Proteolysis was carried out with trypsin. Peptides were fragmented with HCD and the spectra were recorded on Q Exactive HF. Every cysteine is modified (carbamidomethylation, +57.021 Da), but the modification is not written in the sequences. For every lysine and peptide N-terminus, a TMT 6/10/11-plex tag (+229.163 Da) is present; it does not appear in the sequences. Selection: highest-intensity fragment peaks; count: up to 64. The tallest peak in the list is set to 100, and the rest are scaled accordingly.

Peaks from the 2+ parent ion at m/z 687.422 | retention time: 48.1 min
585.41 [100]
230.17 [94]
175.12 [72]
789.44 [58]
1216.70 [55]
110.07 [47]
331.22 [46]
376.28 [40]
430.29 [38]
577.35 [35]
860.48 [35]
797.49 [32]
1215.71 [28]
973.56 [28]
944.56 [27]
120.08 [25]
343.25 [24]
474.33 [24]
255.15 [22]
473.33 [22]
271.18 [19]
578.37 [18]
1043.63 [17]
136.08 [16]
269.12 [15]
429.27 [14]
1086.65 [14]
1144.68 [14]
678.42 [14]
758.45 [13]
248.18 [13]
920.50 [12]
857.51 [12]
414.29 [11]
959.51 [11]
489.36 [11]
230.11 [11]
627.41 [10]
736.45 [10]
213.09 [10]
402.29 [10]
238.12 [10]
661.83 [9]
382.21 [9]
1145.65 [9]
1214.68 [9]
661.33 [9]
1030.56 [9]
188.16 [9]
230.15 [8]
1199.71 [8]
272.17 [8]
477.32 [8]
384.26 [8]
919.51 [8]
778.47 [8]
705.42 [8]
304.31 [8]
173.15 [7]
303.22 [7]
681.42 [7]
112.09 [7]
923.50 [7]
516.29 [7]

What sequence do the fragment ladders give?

The neutral mass calculated from the precursor m/z 687.422 and charge 2+ is 1372.829 Da.

Beginning at water plus a proton (19.018), read the y ions from the C-terminus:
y1 175.12: +156.10 = R
y? 585.41: +410.29 = a gap of unknown composition
y? 797.49: +212.08 = a gap (could be D + P, in either order)
y? 944.56: +147.07 = F
y? 1043.63: +99.07 = V
From the final y ion to the whole peptide (MH+): 330.21 = T with the terminal +229.16

Beginning at a proton (1.007), read the b ions from the N-terminus:
b1 331.22: +330.21 = T with the terminal +229.16
b2 430.29: +99.07 = V
b3 577.35: +147.06 = F
b5 789.44: +212.09 = a gap (could be D + P, in either order)
b6 860.48: +71.04 = A
b7 973.56: +113.08 = L/I
b8 1086.65: +113.09 = L/I
Spacing between the final b ion and MH+ minus water: 269.18 = a gap (could be L/I + R, in either order)

b 1086.65 plus y 175.12 differs from the neutral mass plus two protons by 113.07 = L/I

These singly charged ions give only part of the sequence: TVF<212.09>ALLLR. Each L may be isoleucine.

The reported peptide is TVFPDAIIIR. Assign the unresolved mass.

PD weighs 212.080, for the gap of 212.09.
Whole peptide: calculated 1372.828 Da, measured 1372.829.

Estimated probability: 99%
Marked peaks: y1 (175.12), y5 (585.41), y7 (797.49), y8 (944.56), y9 (1043.63), b1 (331.22), b2 (430.29), b3 (577.35), b5 (789.44), b6 (860.48), b7 (973.56), b8 (1086.65), y2-NH3 (271.18), y3-NH3 (384.26), a1 (303.22), a2 (402.29), p-H2O^2+ (678.42), internal-PD (213.09), Imm-R-NH3 (112.09), Imm-F (120.08), whole tag (230.17)